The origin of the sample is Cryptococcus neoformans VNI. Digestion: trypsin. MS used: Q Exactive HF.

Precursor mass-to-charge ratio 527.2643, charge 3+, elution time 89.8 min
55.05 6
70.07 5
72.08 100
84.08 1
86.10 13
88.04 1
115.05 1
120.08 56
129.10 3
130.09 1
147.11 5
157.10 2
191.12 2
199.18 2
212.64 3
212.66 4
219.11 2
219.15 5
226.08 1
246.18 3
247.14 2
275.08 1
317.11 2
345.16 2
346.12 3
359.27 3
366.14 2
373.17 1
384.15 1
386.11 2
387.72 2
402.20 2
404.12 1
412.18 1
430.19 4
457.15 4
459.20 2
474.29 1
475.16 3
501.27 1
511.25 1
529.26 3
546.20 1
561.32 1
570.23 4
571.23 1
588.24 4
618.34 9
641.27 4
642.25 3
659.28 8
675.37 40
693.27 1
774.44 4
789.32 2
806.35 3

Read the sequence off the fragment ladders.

At charge 3+, a precursor m/z of 527.2643 gives a neutral mass of 1578.771 Da.

y ladder (C-terminus first), start = water + proton (19.018):
y1 147.11: +128.09 = K
y2 246.18: +99.07 = V
y3 359.27: +113.09 = L/I
y4 474.29: +115.02 = D
y5 561.32: +87.03 = S
y6 618.34: +57.02 = G
y7 675.37: +57.03 = G
y8 774.44: +99.07 = V
Beyond the last y ion, up to the whole peptide (MH+): 805.34 = an open gap

b ions in order from the N-terminus, measured from a proton (1.007):
b(n) 404.12: +403.11 = an open gap
b(n) 475.16: +71.04 = A
b(n) 588.24: +113.08 = L/I
b(n) 659.28: +71.04 = A
b(n) 806.35: +147.07 = F

So far the sequence reads {403.11}ALAFVGGSDLVK, with masses in place of the unread parts. Read L as L or I.

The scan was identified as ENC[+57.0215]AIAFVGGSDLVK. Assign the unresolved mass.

Gap 403.11 -> ENC[+57.0215] (403.116)
Calculated mass 1578.771 Da; observed 1578.771 Da.

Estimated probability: 0.99
Peak assignments: y1 at 147.11, y2 at 246.18, y3 at 359.27, y4 at 474.29, y5 at 561.32, y6 at 618.34, y7 at 675.37, y8 at 774.44, y8^2 at 387.72, b3 at 404.12, b4 at 475.16, b5 at 588.24, b6 at 659.28, b7 at 806.35, y1-18 at 129.10, y1-17 at 130.09, b2-18 at 226.08, b3-18 at 386.11, b4-18 at 457.15, b5-18 at 570.23, b6-18 at 641.27, b6-17 at 642.25, b7-17 at 789.32, internal GG at 115.05, internal VG at 157.10, internal AF-28 at 191.12, internal AF at 219.11, internal FV-28 at 219.15, internal FV at 247.14, internal NC[+57.0215] at 275.08, internal GGSD at 317.11, internal C[+57.0215]AI at 345.16, internal NC[+57.0215]A at 346.12, internal GSDL at 373.17, internal NC[+57.0215]AI at 459.20, immonium V at 72.08, immonium K-17 at 84.08, immonium L/I at 86.10, immonium D at 88.04, immonium F at 120.08